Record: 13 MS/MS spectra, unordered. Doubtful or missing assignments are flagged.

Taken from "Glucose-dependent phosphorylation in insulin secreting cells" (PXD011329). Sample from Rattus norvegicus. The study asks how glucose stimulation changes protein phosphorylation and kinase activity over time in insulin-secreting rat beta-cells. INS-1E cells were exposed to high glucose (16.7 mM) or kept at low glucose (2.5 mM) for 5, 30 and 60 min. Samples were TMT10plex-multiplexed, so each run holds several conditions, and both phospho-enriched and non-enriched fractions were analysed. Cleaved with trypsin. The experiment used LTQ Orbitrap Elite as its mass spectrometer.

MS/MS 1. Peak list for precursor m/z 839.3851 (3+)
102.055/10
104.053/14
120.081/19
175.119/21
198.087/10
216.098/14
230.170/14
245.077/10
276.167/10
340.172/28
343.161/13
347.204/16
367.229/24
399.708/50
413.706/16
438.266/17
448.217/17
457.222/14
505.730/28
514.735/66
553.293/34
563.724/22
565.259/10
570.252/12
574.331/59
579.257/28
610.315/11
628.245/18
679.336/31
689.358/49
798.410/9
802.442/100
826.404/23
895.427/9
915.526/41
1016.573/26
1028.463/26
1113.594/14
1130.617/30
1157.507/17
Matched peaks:
175.119: y1 +R
276.167: y2 +T
347.204: y3 +A
574.331: y5 +NL
689.358: y6 +D
802.442: y7 +L
915.526: y8 +I
1016.573: y9 +T
1130.617: y10 +N
367.229: b1 +[TMT6plex]-H
438.266: b2 +A
553.293: b3 +D
610.315: b4 +G
563.724: b8^2
628.245: b9^2 +E
1113.594: y10-NH3
679.336: b5-H3PO4
340.172: b5-H3PO4^2
826.404: b6-H3PO4
413.706: b6-H3PO4^2
457.222: b7-H3PO4^2
1028.463: b8-H3PO4
514.735: b8-H3PO4^2
1157.507: b9-H3PO4
579.257: b9-H3PO4^2
198.087: internal-NT-H2O
216.098: internal-NT
245.077: internal-DE
343.161: internal-LDN
102.055: Imm-E
104.053: Imm-M
120.081: Imm-F
230.170: whole tag
Peptide: [TMT6plex]-HADGS[Phospho]FSDEMNTILDNLATR
Probability correct: 98%
Could also be: none close
Bonds covered: 15 of 19; Observed mass: 2515.133 Da

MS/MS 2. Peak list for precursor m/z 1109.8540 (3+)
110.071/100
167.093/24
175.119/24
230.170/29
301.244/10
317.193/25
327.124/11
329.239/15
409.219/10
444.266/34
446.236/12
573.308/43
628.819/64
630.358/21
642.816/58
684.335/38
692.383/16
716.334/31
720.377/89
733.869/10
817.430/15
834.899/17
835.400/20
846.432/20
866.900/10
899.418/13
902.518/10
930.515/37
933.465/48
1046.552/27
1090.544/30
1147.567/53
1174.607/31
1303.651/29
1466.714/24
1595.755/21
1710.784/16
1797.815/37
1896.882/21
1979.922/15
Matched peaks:
175.119: y1 +R
317.193: y3 +AA
446.236: y4 +E
630.358: y6 +AL
846.432: y8 +SE
933.465: y9 +S
1046.552: y10 +L
1174.607: y11 +Q
1303.651: y12 +E
1466.714: y13 +Y
1595.755: y14 +E
1710.784: y15 +D
1797.815: y16 +S
899.418: y16^2
1896.882: y17 +V
329.239: b1 +[TMT6plex]-V
444.266: b2 +D
573.308: b3 +E
720.377: b4 +F
817.430: b5 +P
930.515: b6 +L
1090.544: b7 +C[Carbamidomethyl]
1147.567: b8 +G
642.816: b9^2 +H
716.334: b10^2 +M[Oxidation]
866.900: b13^2 +VSD
1979.922: y18-CH4SO
301.244: a1
692.383: a4
902.518: a6
110.071: Imm-H
230.170: whole tag
Peptide: [TMT6plex]-VDEFPLC[Carbamidomethyl]GHM[Oxidation]VSDEYEQLSSEALEAAR
Probability correct: 99%
Could also be: none close
Bonds covered: 23 of 26; Observed mass: 3326.540 Da

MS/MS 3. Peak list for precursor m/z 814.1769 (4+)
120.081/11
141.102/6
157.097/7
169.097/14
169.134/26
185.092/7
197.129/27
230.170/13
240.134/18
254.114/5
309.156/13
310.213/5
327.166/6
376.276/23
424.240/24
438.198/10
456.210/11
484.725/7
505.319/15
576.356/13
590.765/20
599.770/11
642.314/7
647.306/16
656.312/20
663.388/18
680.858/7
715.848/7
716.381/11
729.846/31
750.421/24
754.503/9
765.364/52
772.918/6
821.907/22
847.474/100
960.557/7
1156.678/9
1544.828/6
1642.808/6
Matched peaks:
376.276: y1 +K[TMT6plex]
505.319: y2 +E
576.356: y3 +A
663.388: y4 +S
750.421: y5 +S
847.474: y6 +P
424.240: y6^2
960.557: y7 +I
1156.678: y9 +PV
484.725: b7^2
599.770: b9^2 +ET
656.312: b10^2 +L
729.846: b11^2 +F
765.364: b12^2 +A
1642.808: b13 +L
821.907: b13^2
590.765: b9-H2O^2
647.306: b10-H2O^2
680.858: b11-H3PO4^2
716.381: b12-H3PO4^2
1544.828: b13-H3PO4
772.918: b13-H3PO4^2
141.102: internal-PA-CO
157.097: internal-PS-CO
169.097: internal-PA
169.134: internal-PV-CO
185.092: internal-PS
197.129: internal-PV
240.134: internal-PAA
310.213: internal-PVI
327.166: internal-PAAS
456.210: internal-PAASE
120.081: Imm-F
230.170: whole tag
Peptide: [TMT6plex]-RGSGS[Phospho]VDETLFALPAASEPVIPSSAEK[TMT6plex]
Probability correct: 65%
Could also be: [TMT6plex]-RGS[Phospho]GSVDETLFALPAASEPVIPSSAEK[TMT6plex], 30%
The fragments leave the site open.
Observed mass: 3252.678 Da

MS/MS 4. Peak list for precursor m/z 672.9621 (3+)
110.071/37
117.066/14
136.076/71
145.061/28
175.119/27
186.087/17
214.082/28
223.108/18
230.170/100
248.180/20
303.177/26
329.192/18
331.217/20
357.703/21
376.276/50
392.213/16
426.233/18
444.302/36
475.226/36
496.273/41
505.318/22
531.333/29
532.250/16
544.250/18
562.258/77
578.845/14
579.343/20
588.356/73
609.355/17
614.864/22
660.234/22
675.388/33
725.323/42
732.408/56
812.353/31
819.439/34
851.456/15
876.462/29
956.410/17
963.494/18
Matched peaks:
175.119: y1 +R
660.234: y6
331.217: b1 +[TMT6plex]-T
444.302: b2 +L
531.333: b3 +S
588.356: b4 +G
675.388: b5 +S
732.408: b6 +G
819.439: b7 +S
876.462: b8 +G
963.494: b9 +S
475.226: y5-H3PO4
562.258: y6-H3PO4
725.323: y7-H3PO4
812.353: y8-H3PO4
956.410: y10-H3PO4
117.066: internal-SG-CO
145.061: internal-SG
136.076: Imm-Y
230.170: whole tag
Peptide: [TMT6plex]-TLSGSGSGSGSSYSGSSS[Phospho]R
Probability correct: 35%
Could also be: [TMT6plex]-TLSGSGSGSGSSYSGS[Phospho]SSR, 30%; [TMT6plex]-TLSGSGSGSGSSYSGSS[Phospho]SR, 30%
The fragments leave the site open.
Observed mass: 2015.864 Da

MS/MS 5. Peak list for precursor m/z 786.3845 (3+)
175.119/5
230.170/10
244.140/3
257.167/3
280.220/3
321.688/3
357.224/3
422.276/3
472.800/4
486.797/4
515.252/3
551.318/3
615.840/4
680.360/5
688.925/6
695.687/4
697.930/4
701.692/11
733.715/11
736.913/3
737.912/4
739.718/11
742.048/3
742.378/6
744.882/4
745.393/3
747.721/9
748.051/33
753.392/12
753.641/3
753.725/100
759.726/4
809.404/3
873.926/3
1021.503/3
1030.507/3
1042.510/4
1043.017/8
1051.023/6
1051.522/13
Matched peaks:
175.119: y1 +R
422.276: b3^2 +[TMT6plex]-K[TMT6plex]QQ
486.797: b4^2 +E
551.318: b5^2 +E
615.840: b6^2 +E
680.360: b7^2 +E
744.882: b8^2 +E
809.404: b9^2 +E
873.926: b10^2 +E
244.140: y2-H3PO4
357.224: y3-H3PO4
257.167: y4-H3PO4^2
321.688: y5-H3PO4^2
515.252: y8-H3PO4^2
753.725: p-H3PO4^3
230.170: whole tag
Peptide: [TMT6plex]-K[TMT6plex]QQEEEEEEERLS[Phospho]R
Probability correct: 99%
Could also be: none close
Bonds covered: 9 of 13; Observed mass: 2356.132 Da

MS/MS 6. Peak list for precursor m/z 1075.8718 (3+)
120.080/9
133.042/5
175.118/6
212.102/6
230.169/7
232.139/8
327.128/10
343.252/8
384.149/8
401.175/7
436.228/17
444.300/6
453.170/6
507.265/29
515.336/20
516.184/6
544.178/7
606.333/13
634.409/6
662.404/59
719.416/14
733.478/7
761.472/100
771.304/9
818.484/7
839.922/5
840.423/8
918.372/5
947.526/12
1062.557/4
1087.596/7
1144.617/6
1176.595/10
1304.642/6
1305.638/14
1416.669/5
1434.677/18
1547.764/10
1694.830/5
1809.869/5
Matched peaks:
175.118: y1 +R
232.139: y2 +G
436.228: y4 +GF
507.265: y5 +A
606.333: y6 +V
719.416: y7 +L
818.484: y8 +V
947.526: y9 +E
1062.557: y10 +D
1176.595: y11 +N
1305.638: y12 +E
1434.677: y13 +E
1547.764: y14 +I
1694.830: y15 +F
343.252: b1 +[TMT6plex]-I
444.300: b2 +T
515.336: b3 +A
662.404: b4 +F
761.472: b5 +V
1087.596: b8 +PND
1144.617: b9 +G
1304.642: b10 +C[Carbamidomethyl]
1416.669: y13-H2O
634.409: a4
733.478: a5
212.102: internal-PN
327.128: internal-PND
384.149: internal-PNDG
544.178: internal-PNDGC[Carbamidomethyl]
120.080: Imm-F
133.042: Imm-C(cam)
230.169: whole tag
Peptide: [TMT6plex]-ITAFVPNDGC[Carbamidomethyl]LNFIEENDEVLVAGFGR
Probability correct: 99%
Could also be: none close
Bonds covered: 22 of 26; Observed mass: 3224.594 Da

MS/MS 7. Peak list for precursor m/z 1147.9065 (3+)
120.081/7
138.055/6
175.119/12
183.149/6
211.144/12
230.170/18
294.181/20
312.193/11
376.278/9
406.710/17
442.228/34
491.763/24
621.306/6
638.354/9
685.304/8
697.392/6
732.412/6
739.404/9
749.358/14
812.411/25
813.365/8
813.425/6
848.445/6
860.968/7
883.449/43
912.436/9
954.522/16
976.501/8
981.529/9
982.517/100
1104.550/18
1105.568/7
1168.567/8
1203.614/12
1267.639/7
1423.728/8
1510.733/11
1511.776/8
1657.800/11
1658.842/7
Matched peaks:
175.119: y1 +R
685.304: y5
813.365: y6 +Q
912.436: y7 +V
697.392: b4
812.411: b5 +D
406.710: b5^2
883.449: b6 +A
442.228: b6^2
982.517: b7 +V
491.763: b7^2
732.412: b12^2
860.968: b14^2 +QE
749.358: y6-CH4SO
1104.550: y9-CH4SO
1203.614: y10-CH4SO
1510.733: y13-CH4SO
1657.800: y14-CH4SO
638.354: b10-H2O^2
954.522: a7
183.149: internal-PL-CO
211.144: internal-PL
294.181: internal-PLT-H2O
312.193: internal-PLT
120.081: Imm-F
230.170: whole tag
Peptide: [TMT6plex]-THTQDAVPLTLGQEFSGYVQQVQYAM[Oxidation]ER
Probability correct: 90%
Could also be: none close
Bonds covered: 10 of 27; Observed mass: 3440.698 Da

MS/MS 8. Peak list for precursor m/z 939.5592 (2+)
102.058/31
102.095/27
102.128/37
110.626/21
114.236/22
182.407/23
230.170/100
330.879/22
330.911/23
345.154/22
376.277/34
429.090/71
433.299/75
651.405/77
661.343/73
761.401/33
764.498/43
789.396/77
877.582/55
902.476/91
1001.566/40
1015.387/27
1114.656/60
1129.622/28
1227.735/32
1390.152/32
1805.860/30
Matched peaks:
376.277: y1 +K[TMT6plex]
433.299: y2 +G
651.405: y4 +FA
764.498: y5 +I
877.582: y6 +L
661.343: b4
789.396: b5 +Q
902.476: b6 +L
1001.566: b7 +V
1114.656: b8 +L
1227.735: b9 +I
761.401: a5
230.170: whole tag
Peptide: [TMT6plex]-SQTDQLVLIFAGK[TMT6plex]
Probability correct: 99%
Could also be: none close
Bonds covered: 8 of 12; Observed mass: 1877.104 Da

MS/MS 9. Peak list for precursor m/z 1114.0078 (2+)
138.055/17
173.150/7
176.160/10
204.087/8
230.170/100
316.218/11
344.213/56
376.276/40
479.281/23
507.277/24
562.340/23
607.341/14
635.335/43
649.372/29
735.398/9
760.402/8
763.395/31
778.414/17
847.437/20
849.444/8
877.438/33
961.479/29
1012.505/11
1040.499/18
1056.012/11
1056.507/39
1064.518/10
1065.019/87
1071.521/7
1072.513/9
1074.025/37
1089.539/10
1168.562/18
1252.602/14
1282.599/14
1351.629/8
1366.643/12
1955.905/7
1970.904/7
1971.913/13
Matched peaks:
376.276: y1 +K[TMT6plex]
562.340: y3 +GE
649.372: y4 +S
778.414: y5 +E
344.213: b1 +[TMT6plex]-N
507.277: b2 +Y
635.335: b3 +Q
763.395: b4 +Q
877.438: b5 +N
1040.499: b6 +Y
1168.562: b7 +Q
1282.599: b8 +N
760.402: y5-H2O
847.437: y6-H3PO4
961.479: y7-H3PO4
1089.539: y8-H3PO4
1252.602: y9-H3PO4
1366.643: y10-H3PO4
1351.629: b9-H3PO4
316.218: a1
479.281: a2
607.341: a3
735.398: a4
849.444: a5
1012.505: a6
1065.019: p-H3PO4^2
230.170: whole tag
Peptide: [TMT6plex]-NYQQNYQNS[Phospho]ESGEK[TMT6plex]
Probability correct: 99%
Could also be: none close
Bonds covered: 12 of 13; Observed mass: 2226.001 Da

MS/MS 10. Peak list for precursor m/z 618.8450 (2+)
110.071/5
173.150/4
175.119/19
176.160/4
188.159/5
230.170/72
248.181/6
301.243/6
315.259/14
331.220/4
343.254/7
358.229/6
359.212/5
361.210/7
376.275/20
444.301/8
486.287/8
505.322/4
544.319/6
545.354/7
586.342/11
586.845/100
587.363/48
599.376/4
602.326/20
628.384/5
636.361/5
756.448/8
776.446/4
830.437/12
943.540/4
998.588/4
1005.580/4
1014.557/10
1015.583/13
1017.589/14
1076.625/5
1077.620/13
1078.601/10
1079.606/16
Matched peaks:
175.119: y1 +R
343.254: b1 +[TMT6plex]-I
444.301: b2 +T
545.354: b3 +T
830.437: y7-CH4SO
628.384: b4-CH4SO
756.448: b5-CH4SO
315.259: a1
586.845: p-CH4SO^2
230.170: whole tag
Peptide: [TMT6plex]-ITTM[Oxidation]QLER
Probability correct: 90%
Could also be: none close
Bonds covered: 4 of 7; Observed mass: 1235.675 Da

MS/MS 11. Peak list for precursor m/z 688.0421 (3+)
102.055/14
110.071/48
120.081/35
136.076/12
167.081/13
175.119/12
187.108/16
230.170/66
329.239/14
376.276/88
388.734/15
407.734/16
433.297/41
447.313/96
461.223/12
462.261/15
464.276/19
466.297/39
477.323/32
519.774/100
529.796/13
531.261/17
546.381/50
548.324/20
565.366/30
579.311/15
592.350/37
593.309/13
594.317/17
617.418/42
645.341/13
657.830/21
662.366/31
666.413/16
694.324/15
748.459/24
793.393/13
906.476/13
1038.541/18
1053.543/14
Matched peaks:
376.276: y1 +K[TMT6plex]
447.313: y2 +A
546.381: y3 +V
617.418: y4 +A
748.459: y5 +M
329.239: b1 +[TMT6plex]-V
466.297: b2 +H
565.366: b3 +V
666.413: b4 +T
462.261: b6^2 +QE
1038.541: b7 +D
519.774: b7^2
593.309: b8^2 +F
657.830: b9^2 +E
388.734: b5-H2O^2
102.055: Imm-E
110.071: Imm-H
120.081: Imm-F
230.170: whole tag
Peptide: [TMT6plex]-VHVTQEDFEMAVAK[TMT6plex]
Probability correct: 99%
Could also be: none close
Bonds covered: 12 of 13; Observed mass: 2061.104 Da

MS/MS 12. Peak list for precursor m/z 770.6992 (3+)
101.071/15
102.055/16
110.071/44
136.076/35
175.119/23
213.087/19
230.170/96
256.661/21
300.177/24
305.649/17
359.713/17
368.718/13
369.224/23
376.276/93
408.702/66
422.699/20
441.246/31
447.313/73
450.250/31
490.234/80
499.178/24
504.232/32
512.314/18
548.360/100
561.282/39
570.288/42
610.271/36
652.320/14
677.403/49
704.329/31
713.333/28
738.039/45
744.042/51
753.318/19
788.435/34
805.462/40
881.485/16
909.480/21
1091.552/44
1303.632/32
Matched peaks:
376.276: y1 +K[TMT6plex]
447.313: y2 +A
548.360: y3 +T
677.403: y4 +E
805.462: y5 +Q
1091.552: y9
1303.632: y11 +PD
652.320: y11^2
305.649: b3^2 +[TMT6plex]-GRS[Phospho]
422.699: b5^2 +SF
504.232: b6^2 +Y
610.271: b8^2 +PD
753.318: b12^2
788.435: y5-NH3
512.314: b3-H3PO4
256.661: b3-H3PO4^2
300.177: b4-H3PO4^2
909.480: b6-H3PO4
561.282: b8-H3PO4^2
704.329: b12-H3PO4^2
738.039: p-H3PO4^3
213.087: internal-PD
499.178: internal-PDGGGD
101.071: Imm-Q
102.055: Imm-E
136.076: Imm-Y
230.170: whole tag
Peptide: [TMT6plex]-GRS[Phospho]SFYPDGGGDQETAK[TMT6plex]
Probability correct: 98%
Could also be: none close
Bonds covered: 9 of 16; Observed mass: 2309.076 Da

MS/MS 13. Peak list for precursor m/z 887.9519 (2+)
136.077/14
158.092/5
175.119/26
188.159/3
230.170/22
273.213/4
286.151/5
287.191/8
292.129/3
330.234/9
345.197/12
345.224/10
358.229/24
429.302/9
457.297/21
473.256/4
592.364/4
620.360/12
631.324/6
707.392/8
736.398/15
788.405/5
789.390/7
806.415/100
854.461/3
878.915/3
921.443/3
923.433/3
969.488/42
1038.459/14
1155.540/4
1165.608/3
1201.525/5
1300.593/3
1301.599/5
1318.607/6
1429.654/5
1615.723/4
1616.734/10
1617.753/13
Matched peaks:
175.119: y1 +R
806.415: y7
921.443: y8 +D
1155.540: y10 +SF
1318.607: y11 +Y
287.191: b1 +[TMT6plex]-G
358.229: b2 +A
457.297: b3 +V
620.360: b4 +Y
707.392: b5 +S
854.461: b6 +F
969.488: b7 +D
1165.608: b9 +PV
158.092: y1-NH3
286.151: y2-NH3
788.405: y7-H2O
789.390: y7-NH3
1300.593: y11-H2O
330.234: a2
429.302: a3
592.364: a4
292.129: internal-YQ
136.077: Imm-Y
230.170: whole tag
Peptide: [TMT6plex]-GAVYSFDPVGSYQR
Probability correct: 99%
Could also be: none close
Bonds covered: 9 of 13; Observed mass: 1773.889 Da